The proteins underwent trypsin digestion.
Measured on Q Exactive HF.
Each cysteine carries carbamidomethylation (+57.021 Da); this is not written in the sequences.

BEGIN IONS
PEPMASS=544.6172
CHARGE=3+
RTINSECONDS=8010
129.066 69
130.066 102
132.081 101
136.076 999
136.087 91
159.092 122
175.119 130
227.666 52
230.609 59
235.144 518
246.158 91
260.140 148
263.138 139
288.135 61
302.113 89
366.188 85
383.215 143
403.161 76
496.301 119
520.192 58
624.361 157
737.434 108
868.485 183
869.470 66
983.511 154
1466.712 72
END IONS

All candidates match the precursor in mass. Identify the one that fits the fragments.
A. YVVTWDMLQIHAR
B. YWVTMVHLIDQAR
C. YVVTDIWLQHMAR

Chosen: A (YVVTWDMLQIHAR).

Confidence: firm, 99%
Peak annotations: 136.08 (imm(Y)) | 159.09 (imm(W)) | 175.12 (y1) | 235.14 (a2) | 246.16 (y2) | 260.14 (internal TW-CO) | 263.14 (b2) | 288.14 (internal TW) | 302.11 (internal WD) | 366.19 (y3-NH3) | 383.22 (y3) | 403.16 (internal TWD) | 496.30 (y4) | 624.36 (y5) | 737.43 (y6) | 868.49 (y7) | 983.51 (y8)